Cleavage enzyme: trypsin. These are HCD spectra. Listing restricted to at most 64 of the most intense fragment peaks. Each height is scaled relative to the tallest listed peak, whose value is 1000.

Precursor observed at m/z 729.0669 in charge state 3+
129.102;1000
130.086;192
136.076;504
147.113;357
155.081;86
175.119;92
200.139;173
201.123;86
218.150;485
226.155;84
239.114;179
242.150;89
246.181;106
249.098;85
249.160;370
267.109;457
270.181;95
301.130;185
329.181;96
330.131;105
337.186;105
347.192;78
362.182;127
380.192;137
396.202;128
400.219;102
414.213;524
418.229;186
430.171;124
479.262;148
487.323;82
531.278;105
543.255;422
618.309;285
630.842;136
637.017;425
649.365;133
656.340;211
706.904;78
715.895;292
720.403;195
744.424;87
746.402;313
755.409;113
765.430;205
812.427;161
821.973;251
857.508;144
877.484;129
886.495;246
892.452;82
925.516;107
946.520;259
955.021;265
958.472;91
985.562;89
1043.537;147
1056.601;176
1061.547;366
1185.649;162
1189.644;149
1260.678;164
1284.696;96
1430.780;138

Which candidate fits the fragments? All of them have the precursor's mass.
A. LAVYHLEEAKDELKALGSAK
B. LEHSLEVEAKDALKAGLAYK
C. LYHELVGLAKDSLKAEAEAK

Choose C, LYHELVGLAKDSLKAEAEAK. b and y ions that find a matching peak: 2 for A, 2 for B and 25 for C.

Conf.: near certain
Annotated peaks: y1 = 147.113 | y2 = 218.150 | y3 = 347.192 | y4 = 418.229 | y6 = 618.309 | y7 = 746.402 | y9 = 946.520 | y10 = 1061.547 | y10²⁺ = 531.278 | y11 = 1189.644 | y12 = 1260.678 | y12²⁺ = 630.842 | y14 = 1430.780 | y14²⁺ = 715.895 | y15²⁺ = 765.430 | y16²⁺ = 821.973 | y17²⁺ = 886.495 | y18²⁺ = 955.021 | y18³⁺ = 637.017 | b3 = 414.213 | b4 = 543.255 | b5 = 656.340 | b6 = 755.409 | b7 = 812.427 | b8 = 925.516 | b13²⁺ = 720.403 | y1-H2O = 129.102 | y1-NH3 = 130.086 | y2-H2O = 200.139 | y2-NH3 = 201.123 | y3-H2O = 329.181 | y4-H2O = 400.219 | y10-H2O = 1043.537 | y17-H2O²⁺ = 877.484 | b3-H2O = 396.202 | a2 = 249.160 | internal HE-CO = 239.114 | internal GLA = 242.150 | internal HE-H2O = 249.098 | internal HE = 267.109 | internal LVG = 270.181 | internal YH = 301.130 | internal EAE = 330.131 | internal HEL-H2O = 362.182 | internal HEL = 380.192 | internal YHE = 430.171 | internal HELV = 479.262 | imm. Y = 136.076